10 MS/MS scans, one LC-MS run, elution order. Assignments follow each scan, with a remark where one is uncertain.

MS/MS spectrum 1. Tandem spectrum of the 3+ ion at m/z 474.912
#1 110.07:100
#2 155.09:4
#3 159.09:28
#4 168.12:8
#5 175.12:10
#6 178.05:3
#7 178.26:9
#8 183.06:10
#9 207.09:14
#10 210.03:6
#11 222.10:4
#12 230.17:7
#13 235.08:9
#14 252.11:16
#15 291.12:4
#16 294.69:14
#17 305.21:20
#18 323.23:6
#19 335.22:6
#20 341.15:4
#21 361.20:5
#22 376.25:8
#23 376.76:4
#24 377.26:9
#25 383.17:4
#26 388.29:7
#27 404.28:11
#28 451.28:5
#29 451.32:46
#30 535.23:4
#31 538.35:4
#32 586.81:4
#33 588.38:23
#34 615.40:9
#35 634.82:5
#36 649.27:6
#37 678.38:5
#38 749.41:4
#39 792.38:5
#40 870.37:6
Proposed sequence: HNGPENWHK[+304.2071] (0.99)
Mods: a TMTpro tag on K9
Bonds covered: 5 of 8
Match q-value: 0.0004
Annotated peaks: 110.07 is immonium H | 159.09 is immonium W | 235.08 is b(2)-NH3 | 252.11 is b(2) | 291.12 is b(3)-H2O | 294.69 is y(2)(2+) | 305.21 is cleaved tag | 341.15 is internal-PEN | 451.32 is y(1) | 535.23 is b(5) | 588.38 is y(2) | 634.82 is y(8)-NH3(2+) | 649.27 is b(6)

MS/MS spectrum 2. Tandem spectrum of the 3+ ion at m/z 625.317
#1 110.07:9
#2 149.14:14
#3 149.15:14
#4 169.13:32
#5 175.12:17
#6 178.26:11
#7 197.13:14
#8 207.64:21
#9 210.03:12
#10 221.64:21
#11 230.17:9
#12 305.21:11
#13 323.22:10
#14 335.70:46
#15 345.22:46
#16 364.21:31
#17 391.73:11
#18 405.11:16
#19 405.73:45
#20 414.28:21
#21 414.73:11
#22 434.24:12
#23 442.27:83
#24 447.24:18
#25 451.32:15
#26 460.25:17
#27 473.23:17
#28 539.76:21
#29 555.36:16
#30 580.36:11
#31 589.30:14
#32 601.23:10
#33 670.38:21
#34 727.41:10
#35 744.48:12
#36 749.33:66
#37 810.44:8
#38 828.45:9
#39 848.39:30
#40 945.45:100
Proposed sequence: [+304.2071]-HLDGTTPVC[+57.0215]EDIGR (0.99)
Mods: a TMTpro tag on the N-terminus and carbamidomethylation on C9
Bonds covered: 12 of 13
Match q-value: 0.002
Source protein: Cytochrome b-c1 complex subunit 1, mitochondrial (Uqcrc1, Q9CZ13)
Annotated peaks: 110.07 is immonium H | 169.13 is internal-PV-CO | 175.12 is y(1) | 197.13 is internal-PV | 221.64 is b(1)(2+) | 305.21 is cleaved tag | 335.70 is b(3)(2+) | 345.22 is y(3) | 364.21 is b(4)(2+) | 405.11 is internal-C[+57.0215]ED | 405.73 is b(5)-H2O(2+) | 414.28 is a(1) | 414.73 is b(5)(2+) | 442.27 is b(1) | 460.25 is y(4) | 473.23 is y(8)(2+) | 555.36 is b(2) | 589.30 is y(5) | 601.23 is internal-PVC[+57.0215]ED | 670.38 is b(3) | 727.41 is b(4) | 749.33 is y(6) | 810.44 is b(5)-H2O | 828.45 is b(5) | 848.39 is y(7) | 945.45 is y(8)

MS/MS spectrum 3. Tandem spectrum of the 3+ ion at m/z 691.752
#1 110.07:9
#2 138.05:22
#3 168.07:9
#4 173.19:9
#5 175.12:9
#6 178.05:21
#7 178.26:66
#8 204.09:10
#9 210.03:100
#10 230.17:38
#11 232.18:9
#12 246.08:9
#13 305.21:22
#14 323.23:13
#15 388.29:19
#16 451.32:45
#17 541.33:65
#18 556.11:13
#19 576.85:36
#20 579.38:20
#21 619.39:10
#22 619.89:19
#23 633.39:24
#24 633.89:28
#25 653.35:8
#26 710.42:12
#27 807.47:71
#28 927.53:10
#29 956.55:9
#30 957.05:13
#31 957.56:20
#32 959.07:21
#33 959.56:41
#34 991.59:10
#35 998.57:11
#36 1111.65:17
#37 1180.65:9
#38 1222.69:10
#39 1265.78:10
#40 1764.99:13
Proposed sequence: [+304.2071]-QK[+304.2071]TDALPMQK[+304.2071] as its M+1 isotope (0.99)
Mods: a TMTpro tag on the N-terminus, a TMTpro tag on K2 and a TMTpro tag on K10
Bonds covered: 6 of 9
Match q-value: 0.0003
Source protein: Metalloendopeptidase OMA1, mitochondrial (Oma1, Q9D8H7)
Annotated peaks: 305.21 is cleaved tag | 451.32 is y(1) | 541.33 is b(4)(2+) | 576.85 is b(5)(2+) | 579.38 is y(2) | 633.39 is b(6)(2+) | 633.89 is b(6)(2+)+i | 710.42 is y(3) | 807.47 is y(4) | 991.59 is y(6) | 1265.78 is b(6)

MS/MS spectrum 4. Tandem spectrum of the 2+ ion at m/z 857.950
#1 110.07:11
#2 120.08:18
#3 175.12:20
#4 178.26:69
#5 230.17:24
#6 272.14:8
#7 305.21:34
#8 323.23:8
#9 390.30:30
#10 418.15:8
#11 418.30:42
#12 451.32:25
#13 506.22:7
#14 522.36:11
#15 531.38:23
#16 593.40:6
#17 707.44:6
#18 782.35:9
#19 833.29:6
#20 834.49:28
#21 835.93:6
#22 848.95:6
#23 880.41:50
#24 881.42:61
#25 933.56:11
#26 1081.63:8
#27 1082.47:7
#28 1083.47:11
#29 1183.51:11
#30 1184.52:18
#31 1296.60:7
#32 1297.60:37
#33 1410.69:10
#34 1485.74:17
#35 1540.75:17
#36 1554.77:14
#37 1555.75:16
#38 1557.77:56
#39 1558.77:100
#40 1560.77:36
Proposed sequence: [+304.2071]-ILTSDVFQGC[+57.0215]NR as its M+1 isotope (0.99)
Mods: a TMTpro tag on the N-terminus and carbamidomethylation on C10
Bonds covered: 7 of 11
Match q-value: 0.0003
Source protein: von Willebrand factor (Vwf, Q8CIZ8)
Annotated peaks: 120.08 is immonium F | 175.12 is y(1) | 272.14 is y(2)-NH3 | 305.21 is cleaved tag | 390.30 is a(1) | 418.30 is b(1) | 506.22 is y(4) | 531.38 is b(2) | 834.49 is b(5) | 880.41 is y(7) | 881.42 is y(7)+i | 933.56 is b(6) | 1082.47 is y(9) | 1083.47 is y(9)+i | 1183.51 is y(10) | 1184.52 is y(10)+i | 1296.60 is y(11) | 1297.60 is y(11)+i

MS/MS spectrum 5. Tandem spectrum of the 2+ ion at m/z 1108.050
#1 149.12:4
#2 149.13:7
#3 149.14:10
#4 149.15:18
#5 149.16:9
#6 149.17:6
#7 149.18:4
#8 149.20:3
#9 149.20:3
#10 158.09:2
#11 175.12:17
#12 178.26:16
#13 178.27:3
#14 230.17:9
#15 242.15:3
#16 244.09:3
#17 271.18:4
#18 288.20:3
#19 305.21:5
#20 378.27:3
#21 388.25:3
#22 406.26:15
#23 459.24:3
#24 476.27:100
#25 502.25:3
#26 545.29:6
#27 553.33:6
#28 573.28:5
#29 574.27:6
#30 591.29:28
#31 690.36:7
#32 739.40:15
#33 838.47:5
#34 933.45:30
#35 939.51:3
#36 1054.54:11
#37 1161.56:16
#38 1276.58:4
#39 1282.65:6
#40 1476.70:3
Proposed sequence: [+304.2071]-TFGEVTDLDNEVN[+0.9840]GMLR (0.99)
Mods: a TMTpro tag on the N-terminus and deamidation on N13
Bonds covered: 12 of 16
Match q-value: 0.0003
Source protein: Laminin subunit gamma-1 (Lamc1, P02468)
Annotated peaks: 158.09 is y(1)-NH3 | 175.12 is y(1) | 244.09 is internal-NE | 271.18 is y(2)-NH3 | 288.20 is y(2) | 305.21 is cleaved tag | 378.27 is a(1) | 406.26 is b(1) | 459.24 is y(4)-NH3 | 476.27 is y(4) | 553.33 is b(2) | 574.27 is y(5)-NH3 | 591.29 is y(5) | 690.36 is y(6) | 739.40 is b(4) | 838.47 is b(5) | 933.45 is y(8) | 939.51 is b(6) | 1054.54 is b(7) | 1161.56 is y(10) | 1276.58 is y(11) | 1282.65 is b(9) | 1476.70 is y(13)

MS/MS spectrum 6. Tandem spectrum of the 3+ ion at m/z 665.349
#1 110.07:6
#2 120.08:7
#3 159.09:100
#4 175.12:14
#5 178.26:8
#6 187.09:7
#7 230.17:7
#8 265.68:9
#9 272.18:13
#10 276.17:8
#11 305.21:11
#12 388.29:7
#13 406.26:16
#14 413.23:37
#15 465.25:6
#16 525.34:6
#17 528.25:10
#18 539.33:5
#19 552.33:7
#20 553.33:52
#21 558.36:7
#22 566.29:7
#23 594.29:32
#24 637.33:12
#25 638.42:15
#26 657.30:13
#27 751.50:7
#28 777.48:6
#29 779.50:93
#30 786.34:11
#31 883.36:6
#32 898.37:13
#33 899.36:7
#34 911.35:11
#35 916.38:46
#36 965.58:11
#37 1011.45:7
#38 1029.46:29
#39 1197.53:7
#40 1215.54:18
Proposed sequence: not identified

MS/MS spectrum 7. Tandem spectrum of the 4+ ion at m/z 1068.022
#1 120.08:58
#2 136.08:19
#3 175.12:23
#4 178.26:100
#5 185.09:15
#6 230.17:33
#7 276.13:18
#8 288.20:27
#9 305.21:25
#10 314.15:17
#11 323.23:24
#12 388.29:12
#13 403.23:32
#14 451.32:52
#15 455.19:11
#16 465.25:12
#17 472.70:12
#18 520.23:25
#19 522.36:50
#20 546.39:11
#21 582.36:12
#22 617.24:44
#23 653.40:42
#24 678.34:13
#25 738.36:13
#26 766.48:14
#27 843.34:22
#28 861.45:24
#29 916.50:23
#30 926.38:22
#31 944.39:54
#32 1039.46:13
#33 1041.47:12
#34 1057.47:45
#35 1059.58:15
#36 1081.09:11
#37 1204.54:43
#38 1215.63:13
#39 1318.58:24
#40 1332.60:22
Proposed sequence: [+304.2071]-C[+57.0215]WSSDTYNPVPGVMHGVPSSNNYQGGFGTTLMAK[+304.2071] as its M+1 isotope (0.85)
Mods: a TMTpro tag on the N-terminus, carbamidomethylation on C1 and a TMTpro tag on K34
Bonds covered: 9 of 33
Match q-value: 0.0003
Source protein: 3-hydroxyisobutyrate dehydrogenase, mitochondrial (Hibadh, Q99L13)
Annotated peaks: 120.08 is immonium F | 136.08 is immonium Y | 305.21 is cleaved tag | 451.32 is y(1) | 465.25 is b(1) | 522.36 is y(2) | 653.40 is y(3) | 738.36 is b(3) | 766.48 is y(4) | 1041.47 is b(6) | 1204.54 is b(7) | 1318.58 is b(8)

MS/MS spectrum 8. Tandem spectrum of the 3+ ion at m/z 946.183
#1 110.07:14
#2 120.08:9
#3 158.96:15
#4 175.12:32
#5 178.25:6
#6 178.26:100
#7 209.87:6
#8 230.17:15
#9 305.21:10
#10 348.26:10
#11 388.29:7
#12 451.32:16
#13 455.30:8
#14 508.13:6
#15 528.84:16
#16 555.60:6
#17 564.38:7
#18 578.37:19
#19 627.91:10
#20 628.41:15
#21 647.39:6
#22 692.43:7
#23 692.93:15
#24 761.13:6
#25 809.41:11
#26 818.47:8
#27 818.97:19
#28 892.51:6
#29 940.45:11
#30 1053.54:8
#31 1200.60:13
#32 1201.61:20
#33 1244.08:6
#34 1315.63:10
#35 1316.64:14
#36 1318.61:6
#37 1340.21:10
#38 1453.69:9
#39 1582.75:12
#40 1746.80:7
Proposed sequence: [+304.2071]-K[+304.2071]TAFVVEHDFIMATYLADR as its M+1 isotope (0.99)
Mods: a TMTpro tag on the N-terminus and a TMTpro tag on K1
Bonds covered: 11 of 18
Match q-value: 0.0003
Source protein: ATP-binding cassette sub-family E member 1 (Abce1, P61222)
Annotated peaks: 110.07 is immonium H | 120.08 is immonium F | 175.12 is y(1) | 305.21 is cleaved tag | 455.30 is b(3)(2+) | 528.84 is b(4)(2+) | 578.37 is b(5)(2+) | 627.91 is b(6)(2+) | 628.41 is b(6)(2+)+i | 692.43 is b(7)(2+) | 692.93 is b(7)(2+)+i | 809.41 is y(7) | 818.47 is b(9)(2+) | 818.97 is b(9)(2+)+i | 940.45 is y(8) | 1053.54 is y(9) | 1200.60 is y(10) | 1201.61 is y(10)+i | 1315.63 is y(11)

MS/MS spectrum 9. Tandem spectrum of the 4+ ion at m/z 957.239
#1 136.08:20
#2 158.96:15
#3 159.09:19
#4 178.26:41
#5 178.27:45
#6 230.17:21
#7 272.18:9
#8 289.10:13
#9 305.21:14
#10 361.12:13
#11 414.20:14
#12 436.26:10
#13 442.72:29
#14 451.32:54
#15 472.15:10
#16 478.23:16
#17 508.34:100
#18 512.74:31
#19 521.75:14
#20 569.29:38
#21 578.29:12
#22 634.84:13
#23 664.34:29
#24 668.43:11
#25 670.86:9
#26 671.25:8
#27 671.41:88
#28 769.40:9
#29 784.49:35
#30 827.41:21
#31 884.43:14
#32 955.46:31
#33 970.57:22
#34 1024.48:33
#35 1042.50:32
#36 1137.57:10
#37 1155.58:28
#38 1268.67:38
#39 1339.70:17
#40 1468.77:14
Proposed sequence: [+304.2071]-MGGNYGASLLAQC[+57.0215]EAVENGC[+57.0215]QQVLWLYGK[+304.2071] as its M+1 isotope (0.80); alternatively [+304.2071]-MGGNYGASLLAQC[+57.0215]EAVEN[+0.9840]GC[+57.0215]QQVLWLYGK[+304.2071] (0.15)
Deamidation and a 13C precursor both add about 1 Da.
Source protein: Branched-chain-amino-acid aminotransferase, cytosolic (Bcat1, P24288)
Annotated peaks, taking the likeliest candidate: 136.08 is immonium Y | 159.09 is immonium W | 289.10 is internal-QC[+57.0215] | 305.21 is cleaved tag | 361.12 is internal-C[+57.0215]EA | 436.26 is b(1) | 451.32 is y(1) | 508.34 is y(2) | 664.34 is b(4) | 671.41 is y(3) | 784.49 is y(4) | 827.41 is b(5) | 884.43 is b(6) | 955.46 is b(7) | 970.57 is y(5) | 1024.48 is b(8)-H2O | 1042.50 is b(8) | 1137.57 is b(9)-H2O | 1155.58 is b(9) | 1268.67 is b(10) | 1339.70 is b(11)

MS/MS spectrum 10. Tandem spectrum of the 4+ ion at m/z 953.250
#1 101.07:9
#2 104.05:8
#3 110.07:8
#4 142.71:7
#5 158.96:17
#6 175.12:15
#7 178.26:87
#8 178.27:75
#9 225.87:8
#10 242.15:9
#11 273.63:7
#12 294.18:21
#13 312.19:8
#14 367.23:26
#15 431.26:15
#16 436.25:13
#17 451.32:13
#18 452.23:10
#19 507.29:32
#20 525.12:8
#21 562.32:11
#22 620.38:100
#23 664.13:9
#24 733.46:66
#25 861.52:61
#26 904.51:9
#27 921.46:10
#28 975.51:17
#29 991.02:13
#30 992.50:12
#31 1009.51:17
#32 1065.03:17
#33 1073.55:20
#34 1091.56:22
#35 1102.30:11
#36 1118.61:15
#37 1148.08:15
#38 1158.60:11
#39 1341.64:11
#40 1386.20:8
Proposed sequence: [+304.2071]-MALIQMGSVEEAVQALIELHNHDLGENHHLR as its M+1 isotope (0.90)
Mods: a TMTpro tag on the N-terminus
Bonds covered: 12 of 30
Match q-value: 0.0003
Source protein: Polypyrimidine tract-binding protein 1 (Ptbp1, P17225)
Annotated peaks: 101.07 is immonium Q | 104.05 is immonium M | 110.07 is immonium H | 175.12 is y(1) | 242.15 is internal-IQ | 436.25 is b(1) | 507.29 is b(2) | 562.32 is y(4) | 620.38 is b(3) | 733.46 is b(4) | 861.52 is b(5) | 975.51 is y(8) | 1009.51 is y(17)(2+) | 1065.03 is y(18)-NH3(2+) | 1073.55 is y(18)(2+) | 1118.61 is b(8)-H2O | 1158.60 is y(20)(2+) | 1341.64 is y(11)

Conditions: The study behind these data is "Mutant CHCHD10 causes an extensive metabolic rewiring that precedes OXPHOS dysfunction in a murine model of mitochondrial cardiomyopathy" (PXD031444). The sample is from Mus musculus. Experimental condition: material: heart. Digestion: trypsin. MS instrument: Orbitrap Fusion Lumos | fragmentation: HCD.